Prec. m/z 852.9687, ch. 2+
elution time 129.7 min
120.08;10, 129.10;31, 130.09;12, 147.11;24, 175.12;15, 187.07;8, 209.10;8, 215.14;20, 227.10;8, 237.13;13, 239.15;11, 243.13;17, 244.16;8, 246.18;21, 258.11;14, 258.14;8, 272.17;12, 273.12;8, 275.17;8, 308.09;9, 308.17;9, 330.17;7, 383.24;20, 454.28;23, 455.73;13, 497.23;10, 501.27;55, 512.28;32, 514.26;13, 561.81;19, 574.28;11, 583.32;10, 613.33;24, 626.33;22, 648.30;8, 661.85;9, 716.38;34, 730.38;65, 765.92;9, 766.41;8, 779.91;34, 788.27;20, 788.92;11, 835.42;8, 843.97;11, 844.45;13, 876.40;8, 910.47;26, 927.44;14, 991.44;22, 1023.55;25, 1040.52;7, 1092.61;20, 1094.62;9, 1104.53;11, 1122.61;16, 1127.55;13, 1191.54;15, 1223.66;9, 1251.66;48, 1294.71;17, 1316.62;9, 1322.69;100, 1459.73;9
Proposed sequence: VREEVPAELVEAHVK [99%]
Modified residues: none
Chemical formula: C75H125N21O24
Monoisotopic mass: 1703.9206 Da
Intensity explained: 64%
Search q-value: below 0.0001
From protein: SWI/SNF complex subunit SMARCC1 isoform X1 (smarcc1a, F1Q9K1)
Precursor neutral mass: 1703.923 Da
Order taken from the database: V1-E4, P6-E8
Fragment ions:
m/z 147.11: y1
m/z 246.18: y2
m/z 383.24: y3
m/z 454.28: y4
m/z 583.32: y5
m/z 1092.61: y10
m/z 514.26: b4
m/z 613.33: b5
m/z 910.47: b8
m/z 455.73: b8^2
m/z 1023.55: b9
m/z 512.28: b9^2
m/z 1122.61: b10
m/z 561.81: b10^2
m/z 1251.66: b11
m/z 626.33: b11^2
m/z 1322.69: b12
m/z 661.85: b12^2
m/z 730.38: b13^2
m/z 779.91: b14^2
m/z 129.10: y1-H2O
m/z 130.09: y1-NH3
m/z 716.38: y13-H2O^2
m/z 239.15: b2-NH3
m/z 497.23: b4-NH3
m/z 1094.62: a10
m/z 1223.66: a11
m/z 843.97: precursor-H2O^2
m/z 844.45: precursor-NH3^2
m/z 209.10: internal AH
m/z 237.13: internal HV
m/z 308.17: internal AHV
Probable second peptide in the scan: LESGQSIDDLM[Oxidation]PEQK (2+), giving b2 243.13, y2 275.17, b3 330.17, y4 501.27, y5 648.30, y8 991.44, y9 1104.53

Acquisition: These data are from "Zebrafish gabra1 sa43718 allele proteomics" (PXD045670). Organism of origin: Danio rerio. Proteomics of whole brain homogenates from zebrafish larvae carrying the gabra1 sa43718 nonsense allele compared with wildtype siblings. Pools of nine brains per genotype with two biological replicates were analysed to find proteins with abnormal expression after loss of gabra1 function. Conditions of this sample: material: whole brain homogenate. Peptides were generated by digestion with trypsin. Mass spectrometer: Q Exactive.